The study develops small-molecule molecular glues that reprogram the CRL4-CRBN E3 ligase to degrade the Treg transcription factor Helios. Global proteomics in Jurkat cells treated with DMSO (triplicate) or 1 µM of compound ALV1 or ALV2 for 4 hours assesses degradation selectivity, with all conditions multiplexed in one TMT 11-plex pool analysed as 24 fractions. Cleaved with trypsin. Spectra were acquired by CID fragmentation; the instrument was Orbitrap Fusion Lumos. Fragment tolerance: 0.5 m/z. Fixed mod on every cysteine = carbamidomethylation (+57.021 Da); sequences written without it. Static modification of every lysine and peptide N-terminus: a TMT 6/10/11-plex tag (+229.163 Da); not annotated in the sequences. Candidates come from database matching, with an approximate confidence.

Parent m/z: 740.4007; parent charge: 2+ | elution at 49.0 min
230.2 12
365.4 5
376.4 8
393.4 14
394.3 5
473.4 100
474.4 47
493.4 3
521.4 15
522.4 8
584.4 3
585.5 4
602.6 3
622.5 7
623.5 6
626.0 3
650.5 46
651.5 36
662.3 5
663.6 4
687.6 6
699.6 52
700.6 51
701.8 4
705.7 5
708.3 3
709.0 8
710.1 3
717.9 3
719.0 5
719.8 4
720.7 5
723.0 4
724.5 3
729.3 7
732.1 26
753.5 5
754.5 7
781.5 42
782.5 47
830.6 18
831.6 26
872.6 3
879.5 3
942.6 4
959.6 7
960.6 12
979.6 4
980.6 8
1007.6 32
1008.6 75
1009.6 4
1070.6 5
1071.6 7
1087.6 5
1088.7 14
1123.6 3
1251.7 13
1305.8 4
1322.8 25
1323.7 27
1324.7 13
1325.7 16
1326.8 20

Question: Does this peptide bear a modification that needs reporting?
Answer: Nope.

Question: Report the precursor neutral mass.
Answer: Neutral mass = 2 × (m/z − 1.00728) = 1478.787 Da.

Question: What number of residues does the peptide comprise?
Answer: Residue count: 8.

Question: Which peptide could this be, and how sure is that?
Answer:
- YQEMPEPK (99%)

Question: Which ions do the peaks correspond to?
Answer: a_1 (365.4) | y_1 (376.4) | b_1 (393.4) | b_1 isotope (394.3) | y_2 (473.4) | a_2 (493.4) | b_2 (521.4) | y_3-18 (584.4) | y_3-17 (585.5) | y_3 (602.6) | a_3 (622.5) | b_3 (650.5) | y_4 (699.6) | a_4 (753.5) | b_4 (781.5) | y_5 (830.6) | y_6-17 (942.6) | y_6 (959.6) | a_6 (979.6) | b_6 (1007.6) | y_7-17 (1070.6)

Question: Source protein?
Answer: Protein FAN (NSMAF, Q92636), residues 378 to 385.

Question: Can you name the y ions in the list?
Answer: y1, y2, y3, y4, y5 and y6.